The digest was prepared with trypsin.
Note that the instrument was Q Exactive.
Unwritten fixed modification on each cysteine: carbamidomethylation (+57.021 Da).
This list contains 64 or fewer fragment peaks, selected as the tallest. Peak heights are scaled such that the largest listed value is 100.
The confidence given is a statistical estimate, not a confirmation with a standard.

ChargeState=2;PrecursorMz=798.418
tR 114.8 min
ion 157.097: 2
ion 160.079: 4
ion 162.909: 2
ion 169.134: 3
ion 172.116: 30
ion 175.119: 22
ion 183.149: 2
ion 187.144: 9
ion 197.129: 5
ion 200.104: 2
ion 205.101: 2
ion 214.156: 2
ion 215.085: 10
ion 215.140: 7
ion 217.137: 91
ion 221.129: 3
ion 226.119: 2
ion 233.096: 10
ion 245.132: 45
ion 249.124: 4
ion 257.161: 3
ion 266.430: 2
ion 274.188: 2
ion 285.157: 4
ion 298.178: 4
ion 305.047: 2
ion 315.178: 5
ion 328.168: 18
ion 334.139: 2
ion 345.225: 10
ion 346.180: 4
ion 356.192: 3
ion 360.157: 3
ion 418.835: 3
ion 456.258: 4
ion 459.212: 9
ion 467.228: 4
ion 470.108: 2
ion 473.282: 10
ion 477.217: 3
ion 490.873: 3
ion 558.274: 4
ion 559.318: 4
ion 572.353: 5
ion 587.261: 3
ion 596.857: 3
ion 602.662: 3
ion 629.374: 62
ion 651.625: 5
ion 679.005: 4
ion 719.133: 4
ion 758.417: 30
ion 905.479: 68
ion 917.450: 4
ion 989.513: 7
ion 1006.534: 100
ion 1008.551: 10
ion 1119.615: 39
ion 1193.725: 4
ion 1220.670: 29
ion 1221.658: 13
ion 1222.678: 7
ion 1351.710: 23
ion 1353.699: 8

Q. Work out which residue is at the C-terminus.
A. R (arginine).

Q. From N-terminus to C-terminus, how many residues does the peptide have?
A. 14 residues in total.

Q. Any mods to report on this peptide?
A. No modification to report.

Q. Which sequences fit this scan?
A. MIMTLTFEGVQAVR (prob. 0.99)

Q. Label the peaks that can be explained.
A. GV internal (157.10), y1 (175.12), TL-28 internal (187.14), TL-18 internal (197.13), QA internal (200.10), MT-28 internal (205.10), MT-18 internal (215.09), TL internal (215.14), a2 (217.14), TF-28 internal (221.13), MT internal (233.10), b2 (245.13), TF internal (249.12), y2-17 (257.16), y2 (274.19), GVQ internal (285.16), IMT-18 internal (328.17), FEG internal (334.14), y3 (345.23), IMT internal (346.18), GVQA internal (356.19), y4-17 (456.26), b4-18 (459.21), y4 (473.28), b4 (477.22), y5 (572.35), y6 (629.37), y7 (758.42), y8 (905.48), y9-17 (989.51), y9 (1006.53), y10 (1119.62), y11 (1220.67), y12 (1351.71)

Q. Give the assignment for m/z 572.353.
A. m/z 572.353 is labelled y5, which refers to the last 5 residues (VQAVR), charge 1+.

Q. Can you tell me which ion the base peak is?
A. m/z 1006.534 is assigned as y9, that is, the last 9 residues (TFEGVQAVR), charge 1+.